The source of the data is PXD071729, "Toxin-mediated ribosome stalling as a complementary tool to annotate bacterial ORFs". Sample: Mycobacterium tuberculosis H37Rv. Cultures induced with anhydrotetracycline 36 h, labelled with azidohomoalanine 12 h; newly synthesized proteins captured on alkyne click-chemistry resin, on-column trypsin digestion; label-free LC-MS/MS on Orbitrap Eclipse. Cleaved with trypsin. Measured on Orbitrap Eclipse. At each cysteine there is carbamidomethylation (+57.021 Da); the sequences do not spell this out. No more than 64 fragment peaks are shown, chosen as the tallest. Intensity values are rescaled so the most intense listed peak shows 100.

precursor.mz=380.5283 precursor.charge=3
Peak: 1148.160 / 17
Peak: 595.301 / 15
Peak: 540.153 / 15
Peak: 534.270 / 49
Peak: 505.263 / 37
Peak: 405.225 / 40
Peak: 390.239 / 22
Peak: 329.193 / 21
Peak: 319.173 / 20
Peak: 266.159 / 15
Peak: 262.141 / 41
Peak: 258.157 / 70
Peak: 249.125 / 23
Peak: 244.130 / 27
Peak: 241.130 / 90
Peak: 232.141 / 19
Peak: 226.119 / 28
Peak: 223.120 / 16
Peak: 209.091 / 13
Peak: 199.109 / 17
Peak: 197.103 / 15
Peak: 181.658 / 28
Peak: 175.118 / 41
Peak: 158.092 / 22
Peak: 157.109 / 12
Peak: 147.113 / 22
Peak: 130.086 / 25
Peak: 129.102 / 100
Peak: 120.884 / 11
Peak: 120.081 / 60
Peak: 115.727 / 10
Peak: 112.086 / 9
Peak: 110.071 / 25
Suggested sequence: TRFETDKDK (99%)
Formula: C48H78N14O18
Calculated mass: 1138.5619 Da
Explained intensity: 61%
Bond coverage: 7 of 8
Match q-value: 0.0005
Protein match: Adenosylhomocysteinase (ahcY, P9WGV3)
Position in protein: 196-204
Precursor neutral mass: 1138.563 Da
Residues whose order the peaks leave open: T1-R2
Peak annotations: 112.09: imm. R-NH3, 120.08: imm. F, 129.10: y1-H2O, 130.09: y1-NH3, 147.11: y1, 241.13: b2-NH3, 244.13: y2-H2O, 258.16: b2, 262.14: y2, 390.24: y3, 405.23: b3, 505.26: y4, 534.27: b4